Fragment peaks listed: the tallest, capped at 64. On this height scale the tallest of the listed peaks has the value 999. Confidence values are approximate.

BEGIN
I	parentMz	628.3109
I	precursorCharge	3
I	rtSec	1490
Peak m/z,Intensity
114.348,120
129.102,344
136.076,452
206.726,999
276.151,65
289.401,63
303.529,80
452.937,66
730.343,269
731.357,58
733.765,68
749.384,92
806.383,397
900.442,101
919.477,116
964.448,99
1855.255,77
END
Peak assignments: 276.151 = y2 | 806.383 = y8 | 919.477 = y9 | 730.343 = b6 | 964.448 = b8 | 129.102 = y1-18 | 731.357 = y7-18 | 900.442 = b8-64 | 136.076 = immonium Y
Top hit: KPEVM(+15.99)EYAIGGTSVEEK
How sure: strong, 90%
Lower-ranked matches: none close
Molecular formula: C81H131N19O30S; Theoretical neutral mass: 1881.9030 Da; Precursor error: +4.2 ppm; Intensity explained: 55%; Cleavages seen: 4 of 16; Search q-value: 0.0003; Species: Pyrococcus furiosus; Measured neutral mass: 1881.911 Da

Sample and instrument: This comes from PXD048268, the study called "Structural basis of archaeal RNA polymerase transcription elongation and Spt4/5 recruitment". The sample was sourced from Pyrococcus furiosus. Sample details: strain: HisOnly; material: His-tag affinity eluate from cell lysate; genotype: plasmid expressing 6xHis-tag only; treatment: pulldown bait: His-tag only (control); time: 12 hours growth; medium: half-strength SME with yeast extract, peptone, pyruvate; setting: 95 °C, anaerobic. Protease used: trypsin. Which instrument? Q Exactive HF.